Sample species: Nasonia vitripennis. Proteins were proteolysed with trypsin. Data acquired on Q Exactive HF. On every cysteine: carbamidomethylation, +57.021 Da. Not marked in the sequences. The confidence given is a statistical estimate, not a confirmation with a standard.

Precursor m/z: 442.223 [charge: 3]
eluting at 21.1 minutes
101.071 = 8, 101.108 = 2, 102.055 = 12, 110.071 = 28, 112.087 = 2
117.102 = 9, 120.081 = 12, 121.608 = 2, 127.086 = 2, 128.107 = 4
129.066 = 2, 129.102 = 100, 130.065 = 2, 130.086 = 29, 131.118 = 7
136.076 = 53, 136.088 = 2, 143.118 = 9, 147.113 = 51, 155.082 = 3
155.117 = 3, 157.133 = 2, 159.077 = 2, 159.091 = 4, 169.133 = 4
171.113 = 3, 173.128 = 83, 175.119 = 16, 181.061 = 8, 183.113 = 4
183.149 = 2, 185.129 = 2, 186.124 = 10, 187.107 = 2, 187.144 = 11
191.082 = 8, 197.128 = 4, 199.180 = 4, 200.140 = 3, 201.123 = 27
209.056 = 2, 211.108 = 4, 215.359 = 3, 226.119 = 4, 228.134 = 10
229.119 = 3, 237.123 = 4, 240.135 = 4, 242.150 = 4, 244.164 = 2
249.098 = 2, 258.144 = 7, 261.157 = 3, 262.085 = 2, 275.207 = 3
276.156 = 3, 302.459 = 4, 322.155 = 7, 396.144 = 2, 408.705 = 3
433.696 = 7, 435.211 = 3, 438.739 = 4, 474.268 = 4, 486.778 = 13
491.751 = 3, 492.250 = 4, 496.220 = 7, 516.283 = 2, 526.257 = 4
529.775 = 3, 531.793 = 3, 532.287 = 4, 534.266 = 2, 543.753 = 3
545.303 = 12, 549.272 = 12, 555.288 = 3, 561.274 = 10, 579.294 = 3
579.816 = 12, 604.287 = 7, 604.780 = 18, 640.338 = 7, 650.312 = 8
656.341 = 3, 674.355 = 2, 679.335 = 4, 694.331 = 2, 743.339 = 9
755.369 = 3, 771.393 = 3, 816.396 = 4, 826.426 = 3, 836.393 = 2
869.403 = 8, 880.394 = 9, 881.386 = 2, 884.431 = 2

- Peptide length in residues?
  11 residues in total.

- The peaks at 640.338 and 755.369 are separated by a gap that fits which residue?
  The residue mass of aspartate (D) is 115.027, which matches the gap of 115.031.

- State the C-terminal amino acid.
  Lysine [K].

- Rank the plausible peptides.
  VQDLNDHNLEK
Assignment confidence: 99%

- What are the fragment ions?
  101.071: Imm-Q
101.108: Imm-K
102.055: Imm-E
110.071: Imm-H
129.102: y1-H2O
130.086: y1-NH3
147.113: y1
200.140: a2
211.108: b2-NH3
228.134: b2
258.144: y2-H2O
276.156: y2
435.211: y7++
491.751: y8++
604.287: y10-H2O++
604.780: y10-NH3++
640.338: y5
755.369: y6
869.403: y7

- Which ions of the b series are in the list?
  b2.

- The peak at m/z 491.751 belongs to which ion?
  The ion at m/z 491.751 is y8++, corresponding to the last 8 residues (LNDHNLEK), charge 2+.

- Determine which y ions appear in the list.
  y1, y2, y5, y6, y7 and y8.